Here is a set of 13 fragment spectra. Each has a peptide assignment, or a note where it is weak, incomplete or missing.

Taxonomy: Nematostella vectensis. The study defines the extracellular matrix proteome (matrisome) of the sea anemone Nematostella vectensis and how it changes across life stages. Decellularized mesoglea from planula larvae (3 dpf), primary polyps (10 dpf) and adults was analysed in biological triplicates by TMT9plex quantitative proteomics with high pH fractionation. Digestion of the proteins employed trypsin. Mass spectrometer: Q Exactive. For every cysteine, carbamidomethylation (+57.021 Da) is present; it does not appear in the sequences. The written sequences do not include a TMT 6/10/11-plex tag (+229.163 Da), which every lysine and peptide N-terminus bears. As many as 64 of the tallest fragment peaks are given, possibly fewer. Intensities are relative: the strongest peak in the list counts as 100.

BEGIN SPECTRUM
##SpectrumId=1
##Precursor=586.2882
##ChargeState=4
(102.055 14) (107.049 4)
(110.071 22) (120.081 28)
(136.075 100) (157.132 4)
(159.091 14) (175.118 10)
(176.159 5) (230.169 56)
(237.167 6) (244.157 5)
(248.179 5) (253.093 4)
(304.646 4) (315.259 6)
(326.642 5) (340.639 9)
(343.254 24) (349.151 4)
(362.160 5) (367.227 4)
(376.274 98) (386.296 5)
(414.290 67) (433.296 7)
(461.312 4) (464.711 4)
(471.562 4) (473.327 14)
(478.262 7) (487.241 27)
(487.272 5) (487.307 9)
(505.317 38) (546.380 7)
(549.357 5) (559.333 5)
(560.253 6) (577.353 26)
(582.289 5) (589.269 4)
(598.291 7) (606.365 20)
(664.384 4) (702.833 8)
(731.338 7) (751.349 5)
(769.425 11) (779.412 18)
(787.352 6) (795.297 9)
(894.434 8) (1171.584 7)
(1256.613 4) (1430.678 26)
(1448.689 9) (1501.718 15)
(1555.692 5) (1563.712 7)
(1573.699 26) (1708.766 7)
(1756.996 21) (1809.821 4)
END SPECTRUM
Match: LAYSDDGVAWIDYTEK with a calcium ion in place of two protons (+37.947 Da); the site is not settled, probability 90%
What each peak is:
Imm-E	102.06
Imm-Y	136.08
Imm-W	159.09
cleaved tag	230.17
y2-H2O 2+	244.16
a1	315.26
b1	343.25
y1	376.27
a2	386.30
b2	414.29
y2-H2O	487.31
y2	505.32
a3	549.36
b3	577.35
y3	606.37
b4	664.38
y4	769.43
b5	779.41
b6	894.43
y10-H2O	1430.68
y10	1448.69
b12-H2O	1555.69
y11	1563.71
b12	1573.70

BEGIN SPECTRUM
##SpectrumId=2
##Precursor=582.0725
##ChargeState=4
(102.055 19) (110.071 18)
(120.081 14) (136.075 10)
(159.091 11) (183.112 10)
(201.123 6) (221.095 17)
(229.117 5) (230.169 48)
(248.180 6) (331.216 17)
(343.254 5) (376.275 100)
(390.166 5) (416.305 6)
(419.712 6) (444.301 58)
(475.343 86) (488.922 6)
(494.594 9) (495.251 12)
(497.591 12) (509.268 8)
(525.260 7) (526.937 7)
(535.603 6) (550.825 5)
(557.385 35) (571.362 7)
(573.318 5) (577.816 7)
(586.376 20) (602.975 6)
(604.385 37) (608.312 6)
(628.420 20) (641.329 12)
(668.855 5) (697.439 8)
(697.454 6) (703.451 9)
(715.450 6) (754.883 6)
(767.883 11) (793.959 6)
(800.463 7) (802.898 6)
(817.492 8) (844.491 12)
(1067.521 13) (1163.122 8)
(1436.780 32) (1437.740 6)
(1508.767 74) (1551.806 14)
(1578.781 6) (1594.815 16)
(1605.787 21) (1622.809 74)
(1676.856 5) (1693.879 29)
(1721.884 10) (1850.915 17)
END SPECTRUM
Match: TILASETVTIPDNVEVK + a potassium ion in place of a proton (+37.956 Da) (site open), probability 90%
What each peak is:
Imm-E	102.06
internal TV-H2O	183.11
internal TV	201.12
internal VE	229.12
cleaved tag	230.17
b1	331.22
y1	376.28
a2	416.31
b2	444.30
y2	475.34
y7-H2O 2+	525.26
b3	557.39
precursor-NH3 4+	577.82
y3-H2O	586.38
y3	604.39
b4	628.42
y9 2+	641.33
b5-H2O	697.44
y4	703.45
b5	715.45
y5-NH3	800.46
y5	817.49
b6	844.49
y7	1067.52
b12	1508.77
a13	1594.82
b13-NH3	1605.79
b13	1622.81
a14	1693.88
b14	1721.88
b15	1850.92

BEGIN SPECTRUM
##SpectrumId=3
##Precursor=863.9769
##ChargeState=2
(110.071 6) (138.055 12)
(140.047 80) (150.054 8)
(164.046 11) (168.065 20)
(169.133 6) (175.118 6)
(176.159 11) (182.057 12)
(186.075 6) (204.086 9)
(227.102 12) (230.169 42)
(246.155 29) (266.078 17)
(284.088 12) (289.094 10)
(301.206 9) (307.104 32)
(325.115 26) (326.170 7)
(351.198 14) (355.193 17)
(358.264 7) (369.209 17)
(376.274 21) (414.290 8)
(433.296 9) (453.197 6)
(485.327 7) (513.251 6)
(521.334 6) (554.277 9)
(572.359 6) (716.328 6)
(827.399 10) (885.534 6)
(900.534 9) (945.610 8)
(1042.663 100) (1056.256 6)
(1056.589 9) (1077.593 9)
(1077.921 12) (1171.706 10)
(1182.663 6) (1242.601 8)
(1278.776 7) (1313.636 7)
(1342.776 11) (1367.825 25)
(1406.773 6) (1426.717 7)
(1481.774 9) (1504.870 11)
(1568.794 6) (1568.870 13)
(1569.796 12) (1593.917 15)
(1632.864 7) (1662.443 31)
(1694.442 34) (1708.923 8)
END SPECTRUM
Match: ALASLTNPANPSDAR, probability 75%
What each peak is:
y1	175.12
cleaved tag	230.17
y2	246.16
b1	301.21
b2	414.29
b3	485.33
b4	572.36
y8	827.40
b7	900.53
b10	1182.66
y12	1242.60
y13	1313.64
y14	1426.72
b13	1481.77

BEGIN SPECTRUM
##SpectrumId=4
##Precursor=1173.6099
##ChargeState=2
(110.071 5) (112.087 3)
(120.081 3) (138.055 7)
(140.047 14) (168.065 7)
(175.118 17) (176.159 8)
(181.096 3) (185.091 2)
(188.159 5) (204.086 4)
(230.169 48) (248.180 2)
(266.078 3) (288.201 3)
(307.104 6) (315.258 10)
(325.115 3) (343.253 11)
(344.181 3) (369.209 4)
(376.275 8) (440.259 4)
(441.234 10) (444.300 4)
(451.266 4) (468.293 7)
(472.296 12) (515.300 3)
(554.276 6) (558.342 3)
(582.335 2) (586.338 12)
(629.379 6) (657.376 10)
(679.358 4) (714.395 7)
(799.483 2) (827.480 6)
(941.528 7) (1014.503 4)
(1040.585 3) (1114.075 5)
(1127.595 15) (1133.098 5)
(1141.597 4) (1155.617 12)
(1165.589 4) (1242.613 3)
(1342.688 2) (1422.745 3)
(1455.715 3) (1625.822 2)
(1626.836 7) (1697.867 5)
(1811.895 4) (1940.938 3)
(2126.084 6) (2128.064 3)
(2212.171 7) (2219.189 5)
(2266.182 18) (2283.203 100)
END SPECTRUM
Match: LENAGLNVDLGNFNNPM[Oxidation]IR, probability 70% or LENAGLNVDLGNFNNP[Oxidation]MIR, probability 30%
These differ only in where the modification sits.
What each peak is for the first candidate:
Imm-R-NH3	112.09
Imm-F	120.08
y1	175.12
cleaved tag	230.17
y2	288.20
a1	315.26
b1	343.25
a2	444.30
y4-CH4SO	468.29
b2	472.30
a3	558.34
y5-CH4SO	582.34
b3	586.34
a4	629.38
b4	657.38
b5	714.40
a6	799.48
b6	827.48
b7	941.53
y9-CH4SO	1014.50
b8	1040.59
y10-CH4SO	1127.60
precursor-CH4SO 2+	1141.60
b9	1155.62
y11-CH4SO	1242.61
b12-NH3	1422.75

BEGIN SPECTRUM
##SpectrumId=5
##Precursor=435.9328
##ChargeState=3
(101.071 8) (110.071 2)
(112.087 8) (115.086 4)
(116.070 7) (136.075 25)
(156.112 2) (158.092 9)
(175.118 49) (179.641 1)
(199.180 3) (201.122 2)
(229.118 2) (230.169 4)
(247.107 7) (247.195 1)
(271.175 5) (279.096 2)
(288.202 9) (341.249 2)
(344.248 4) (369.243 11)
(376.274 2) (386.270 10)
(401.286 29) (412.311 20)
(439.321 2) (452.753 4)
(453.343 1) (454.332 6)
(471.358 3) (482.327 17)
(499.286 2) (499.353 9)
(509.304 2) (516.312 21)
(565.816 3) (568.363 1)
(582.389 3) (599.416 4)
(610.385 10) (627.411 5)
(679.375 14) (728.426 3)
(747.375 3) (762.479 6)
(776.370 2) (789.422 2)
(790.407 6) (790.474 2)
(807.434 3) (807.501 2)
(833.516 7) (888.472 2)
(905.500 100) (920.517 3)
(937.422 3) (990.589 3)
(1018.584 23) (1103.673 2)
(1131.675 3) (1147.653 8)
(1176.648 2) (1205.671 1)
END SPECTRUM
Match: RIQYDLIR, probability 99%
What each peak is:
Imm-Q	101.07
Imm-R-NH3	112.09
Imm-Y	136.08
y1-NH3	158.09
y1	175.12
internal DL-CO	201.12
internal DL	229.12
cleaved tag	230.17
y2-NH3	271.18
internal YD	279.10
y2	288.20
b1	386.27
y3	401.29
a2	471.36
b2-NH3	482.33
y4-NH3	499.29
b2	499.35
y4	516.31
a3	599.42
b3-NH3	610.39
b3	627.41
y5	679.38
a4	762.48
y6-H2O	789.42
y6-NH3	790.41
b4	790.47
y6	807.43
b5-NH3	888.47
b5	905.50
y7	920.52
a6	990.59
b6	1018.58
a7	1103.67
b7	1131.68

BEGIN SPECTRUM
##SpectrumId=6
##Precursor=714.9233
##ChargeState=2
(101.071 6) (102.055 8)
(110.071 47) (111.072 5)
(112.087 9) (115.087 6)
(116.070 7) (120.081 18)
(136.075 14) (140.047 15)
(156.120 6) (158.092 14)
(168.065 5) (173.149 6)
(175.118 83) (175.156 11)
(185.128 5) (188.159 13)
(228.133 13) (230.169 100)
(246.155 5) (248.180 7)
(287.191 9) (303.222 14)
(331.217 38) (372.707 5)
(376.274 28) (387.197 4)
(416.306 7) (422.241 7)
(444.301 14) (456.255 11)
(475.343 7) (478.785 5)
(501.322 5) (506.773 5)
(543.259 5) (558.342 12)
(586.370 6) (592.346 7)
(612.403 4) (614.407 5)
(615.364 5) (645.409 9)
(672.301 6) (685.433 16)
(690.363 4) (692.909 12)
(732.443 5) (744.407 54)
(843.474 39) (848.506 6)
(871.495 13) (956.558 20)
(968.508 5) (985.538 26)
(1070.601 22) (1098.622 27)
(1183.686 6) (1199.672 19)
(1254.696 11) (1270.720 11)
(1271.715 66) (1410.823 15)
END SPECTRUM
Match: TINGEVLNLAR, probability 99%
What each peak is:
Imm-E	102.06
Imm-R-NH3	112.09
y1-NH3	158.09
y1	175.12
internal LA	185.13
internal IN	228.13
cleaved tag	230.17
y2	246.16
a1	303.22
b1	331.22
a2	416.31
b2	444.30
y4-NH3	456.26
b3	558.34
y5	586.37
b4	615.36
y6	685.43
b5	744.41
b6	843.47
y8	871.50
b7	956.56
y9-NH3	968.51
y9	985.54
b8	1070.60
y10	1098.62
b9	1183.69

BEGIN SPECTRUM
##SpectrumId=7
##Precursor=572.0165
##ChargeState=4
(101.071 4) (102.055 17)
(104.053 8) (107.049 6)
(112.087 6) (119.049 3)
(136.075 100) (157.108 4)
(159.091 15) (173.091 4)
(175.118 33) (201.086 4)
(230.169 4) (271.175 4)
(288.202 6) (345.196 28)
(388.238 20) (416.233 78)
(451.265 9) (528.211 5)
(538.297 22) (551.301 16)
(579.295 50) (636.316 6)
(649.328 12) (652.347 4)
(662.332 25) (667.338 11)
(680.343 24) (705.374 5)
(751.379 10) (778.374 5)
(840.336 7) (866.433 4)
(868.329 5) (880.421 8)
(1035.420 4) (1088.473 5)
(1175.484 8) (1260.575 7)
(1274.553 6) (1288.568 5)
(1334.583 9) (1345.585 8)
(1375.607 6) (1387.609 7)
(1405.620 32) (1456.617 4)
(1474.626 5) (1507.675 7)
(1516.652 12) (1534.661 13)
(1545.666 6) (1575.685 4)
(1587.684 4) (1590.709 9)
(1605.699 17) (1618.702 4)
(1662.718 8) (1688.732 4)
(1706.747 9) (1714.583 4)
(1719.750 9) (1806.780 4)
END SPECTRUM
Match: no peptide assigned

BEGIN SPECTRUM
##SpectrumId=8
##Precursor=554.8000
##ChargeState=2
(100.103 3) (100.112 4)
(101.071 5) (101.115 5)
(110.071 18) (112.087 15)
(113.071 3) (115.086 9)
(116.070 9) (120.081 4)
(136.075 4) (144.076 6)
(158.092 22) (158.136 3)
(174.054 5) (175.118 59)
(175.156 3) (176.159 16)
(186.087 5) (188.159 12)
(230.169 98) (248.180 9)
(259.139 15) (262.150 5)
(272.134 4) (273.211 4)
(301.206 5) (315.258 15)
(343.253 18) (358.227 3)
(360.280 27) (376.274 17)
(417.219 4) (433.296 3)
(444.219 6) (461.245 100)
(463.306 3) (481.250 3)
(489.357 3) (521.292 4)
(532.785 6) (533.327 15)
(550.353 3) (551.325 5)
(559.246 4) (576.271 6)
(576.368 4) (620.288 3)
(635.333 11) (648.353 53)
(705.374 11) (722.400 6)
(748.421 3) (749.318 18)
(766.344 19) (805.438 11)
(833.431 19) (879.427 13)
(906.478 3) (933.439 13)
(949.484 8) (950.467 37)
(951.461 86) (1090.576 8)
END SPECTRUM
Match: LW[Trp->Kynurenin]DGQTR, probability 90%
What each peak is:
Imm-Q	101.07
Imm-R-NH3	112.09
y1-NH3	158.09
y1	175.12
internal GQ	186.09
cleaved tag	230.17
y2-NH3	259.14
a1	315.26
b1	343.25
y4-NH3	444.22
y4	461.25
b2	533.33
y5-NH3	559.25
y5	576.27
b3	648.35
b4	705.37
y6-NH3	749.32
y6	766.34
a5	805.44
b5	833.43

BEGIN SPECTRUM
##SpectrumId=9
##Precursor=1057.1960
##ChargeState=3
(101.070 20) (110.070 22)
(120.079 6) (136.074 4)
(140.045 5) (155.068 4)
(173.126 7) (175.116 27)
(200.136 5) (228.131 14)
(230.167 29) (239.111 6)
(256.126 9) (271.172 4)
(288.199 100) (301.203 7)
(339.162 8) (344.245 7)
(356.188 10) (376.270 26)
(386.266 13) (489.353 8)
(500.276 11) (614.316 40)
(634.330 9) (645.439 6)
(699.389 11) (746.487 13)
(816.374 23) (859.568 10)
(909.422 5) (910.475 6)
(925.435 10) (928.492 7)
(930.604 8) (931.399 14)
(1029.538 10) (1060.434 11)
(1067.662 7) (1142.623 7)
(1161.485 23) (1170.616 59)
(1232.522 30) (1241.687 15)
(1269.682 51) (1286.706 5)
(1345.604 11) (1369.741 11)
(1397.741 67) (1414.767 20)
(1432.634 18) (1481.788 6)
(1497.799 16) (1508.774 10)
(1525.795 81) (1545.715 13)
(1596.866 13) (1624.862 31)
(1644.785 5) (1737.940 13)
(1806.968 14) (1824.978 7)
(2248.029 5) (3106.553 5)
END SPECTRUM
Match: AAFDAGM[Oxidation]VDLTEFDCDVHAITGVLK, probability 90%
What each peak is:
Imm-H	110.07
Imm-F	120.08
cleaved tag	230.17
b1	301.20
a2	344.25
y1	376.27
y2	489.35
b4	634.33
y4	645.44
y5	746.49
y6	859.57
b7	909.42
y7	930.60
y8	1067.66

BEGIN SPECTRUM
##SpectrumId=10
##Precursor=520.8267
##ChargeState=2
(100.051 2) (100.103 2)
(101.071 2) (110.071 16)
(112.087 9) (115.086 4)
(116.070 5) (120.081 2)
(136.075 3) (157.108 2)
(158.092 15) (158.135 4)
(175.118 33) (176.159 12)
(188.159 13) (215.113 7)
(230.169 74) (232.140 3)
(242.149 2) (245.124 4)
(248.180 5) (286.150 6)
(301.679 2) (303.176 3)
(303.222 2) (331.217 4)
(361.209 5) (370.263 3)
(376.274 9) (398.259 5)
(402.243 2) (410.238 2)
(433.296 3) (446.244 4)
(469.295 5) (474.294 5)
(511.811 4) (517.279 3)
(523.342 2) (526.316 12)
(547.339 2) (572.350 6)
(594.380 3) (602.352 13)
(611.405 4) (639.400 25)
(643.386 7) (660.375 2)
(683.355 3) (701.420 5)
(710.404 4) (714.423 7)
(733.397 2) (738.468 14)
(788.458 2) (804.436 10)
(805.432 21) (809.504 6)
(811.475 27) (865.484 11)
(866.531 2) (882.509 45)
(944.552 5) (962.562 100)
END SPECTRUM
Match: PAAGLVAGR, probability 99%
What each peak is:
Imm-R-NH3	112.09
y1-H2O	157.11
y1-NH3	158.09
y1	175.12
y2-NH3	215.11
cleaved tag	230.17
y2	232.14
internal AGL	242.15
y3-NH3	286.15
y3	303.18
a2	370.26
b2	398.26
y4	402.24
b3	469.30
b4	526.32
y6	572.35
a5	611.41
b5	639.40
y7	643.39
y8	714.42
b6	738.47
b7	809.50
b8	866.53

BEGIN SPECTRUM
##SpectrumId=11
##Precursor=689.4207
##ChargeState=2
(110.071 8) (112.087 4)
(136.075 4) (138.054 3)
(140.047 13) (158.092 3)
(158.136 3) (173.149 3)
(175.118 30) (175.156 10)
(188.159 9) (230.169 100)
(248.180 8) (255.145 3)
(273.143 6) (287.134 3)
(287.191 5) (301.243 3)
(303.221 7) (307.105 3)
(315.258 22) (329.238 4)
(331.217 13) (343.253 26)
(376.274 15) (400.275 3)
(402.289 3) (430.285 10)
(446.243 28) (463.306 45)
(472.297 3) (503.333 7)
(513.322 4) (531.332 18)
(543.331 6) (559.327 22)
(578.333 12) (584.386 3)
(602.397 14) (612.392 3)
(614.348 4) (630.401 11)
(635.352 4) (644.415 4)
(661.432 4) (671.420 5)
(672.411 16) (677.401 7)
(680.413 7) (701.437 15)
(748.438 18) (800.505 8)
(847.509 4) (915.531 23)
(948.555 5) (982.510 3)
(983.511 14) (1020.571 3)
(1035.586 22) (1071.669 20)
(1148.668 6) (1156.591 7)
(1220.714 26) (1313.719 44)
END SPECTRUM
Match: ISTVAVDSK, probability 99%
What each peak is:
cleaved tag	230.17
a1	315.26
b1	343.25
y1	376.27
a2	402.29
b2	430.29
y2	463.31
a3	503.33
b3-H2O	513.32
b3	531.33
y3	578.33
b4-H2O	612.39
b4	630.40
y4	677.40
precursor-H2O 2+	680.41
b5	701.44
y5	748.44
b6	800.51
y6	847.51
b7	915.53
y7	948.56
y8	1035.59

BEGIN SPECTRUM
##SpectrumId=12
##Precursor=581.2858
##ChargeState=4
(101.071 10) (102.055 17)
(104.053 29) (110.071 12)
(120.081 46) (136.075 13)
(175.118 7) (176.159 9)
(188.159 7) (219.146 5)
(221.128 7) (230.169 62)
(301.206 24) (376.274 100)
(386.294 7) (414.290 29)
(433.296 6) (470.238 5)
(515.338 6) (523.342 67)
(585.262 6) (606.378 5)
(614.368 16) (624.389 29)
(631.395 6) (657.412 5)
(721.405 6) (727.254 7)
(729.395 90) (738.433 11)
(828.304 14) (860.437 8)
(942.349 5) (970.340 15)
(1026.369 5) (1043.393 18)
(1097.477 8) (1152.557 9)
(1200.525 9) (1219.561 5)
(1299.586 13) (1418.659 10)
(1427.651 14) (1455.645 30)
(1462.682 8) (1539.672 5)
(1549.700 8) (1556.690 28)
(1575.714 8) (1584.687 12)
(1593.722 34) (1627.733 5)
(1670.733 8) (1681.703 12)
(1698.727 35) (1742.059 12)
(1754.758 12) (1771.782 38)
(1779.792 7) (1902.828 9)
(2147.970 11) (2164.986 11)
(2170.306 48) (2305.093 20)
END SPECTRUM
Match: not identified

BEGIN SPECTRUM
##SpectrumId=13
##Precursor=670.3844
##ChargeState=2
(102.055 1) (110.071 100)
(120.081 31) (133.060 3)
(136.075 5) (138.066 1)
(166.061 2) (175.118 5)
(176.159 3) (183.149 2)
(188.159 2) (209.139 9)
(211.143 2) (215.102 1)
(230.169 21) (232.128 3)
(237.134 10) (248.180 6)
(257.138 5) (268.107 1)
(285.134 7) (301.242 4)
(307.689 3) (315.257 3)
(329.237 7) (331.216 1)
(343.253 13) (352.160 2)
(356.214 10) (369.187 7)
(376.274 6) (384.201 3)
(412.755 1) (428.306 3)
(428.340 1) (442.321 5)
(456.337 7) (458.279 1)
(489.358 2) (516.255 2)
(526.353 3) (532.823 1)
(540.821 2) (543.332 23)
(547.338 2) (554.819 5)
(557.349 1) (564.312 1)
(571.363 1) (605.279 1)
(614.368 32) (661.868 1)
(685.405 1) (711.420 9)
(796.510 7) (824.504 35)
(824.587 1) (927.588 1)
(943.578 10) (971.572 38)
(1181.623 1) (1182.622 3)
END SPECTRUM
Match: VVDAPIFHVN, probability 99%
What each peak is:
Imm-H	110.07
Imm-F	120.08
y1	133.06
internal PI-CO	183.15
internal HV-CO	209.14
internal PI	211.14
y2-NH3	215.10
cleaved tag	230.17
y2	232.13
internal HV	237.13
internal FH-CO	257.14
internal FH	285.13
a1	301.24
b1	329.24
y3-NH3	352.16
y3	369.19
internal FHV	384.20
b2	428.31
y4	516.26
b3	543.33
b8 2+	554.82
b4	614.37
precursor-NH3 2+	661.87
b5	711.42
a6	796.51
b6	824.50
a7	943.58
b7	971.57